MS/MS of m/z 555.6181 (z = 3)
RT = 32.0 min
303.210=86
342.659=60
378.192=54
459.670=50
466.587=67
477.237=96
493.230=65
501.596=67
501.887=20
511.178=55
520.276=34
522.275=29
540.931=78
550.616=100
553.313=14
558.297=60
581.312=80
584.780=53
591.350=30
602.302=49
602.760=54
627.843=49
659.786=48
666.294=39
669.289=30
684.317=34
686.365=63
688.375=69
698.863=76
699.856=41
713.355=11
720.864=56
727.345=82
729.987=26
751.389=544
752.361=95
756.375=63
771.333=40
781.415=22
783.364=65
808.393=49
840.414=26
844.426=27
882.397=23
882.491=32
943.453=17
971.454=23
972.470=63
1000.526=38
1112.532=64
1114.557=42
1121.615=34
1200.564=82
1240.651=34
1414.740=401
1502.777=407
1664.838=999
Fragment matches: 303.210: y2 +KR; 581.312: y4 +YD; 781.415: y6 +SL; 1414.740: y11; 751.389: y12 2+ +S; 684.317: b5; 342.659: b5 2+; 783.364: b6 +V; 971.454: b8 +TS; 698.863: y11-H2O 2+; 511.178: b4-NH3; 666.294: b5-H2O; 1664.838: precursor; 520.276: internal LYDK
Putative IDs:
1) YSYNRVTSLYDKR (prob. 99%)
PTMs: none; Chemical formula: C74H113N21O23; Calculated monoisotopic mass: 1663.8318 Da; Precursor mass error: +0.4 ppm; Matched intensity: 50%; Cleavages seen: 8 of 12; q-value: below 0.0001; Source protein: TonB-linked outer membrane protein, SusC/RagA family (SAMN05444388_10228, A0A1M5IBV6); Residues: 464-476; Protein's organism: Flavobacterium johnsoniae

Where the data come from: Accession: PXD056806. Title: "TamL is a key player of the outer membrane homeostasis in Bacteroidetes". The sample derives from Flavobacterium johnsoniae. Experimental condition: medium: CYE medium. Peptides were produced with trypsin as the protease. The instrument was timsTOF Pro.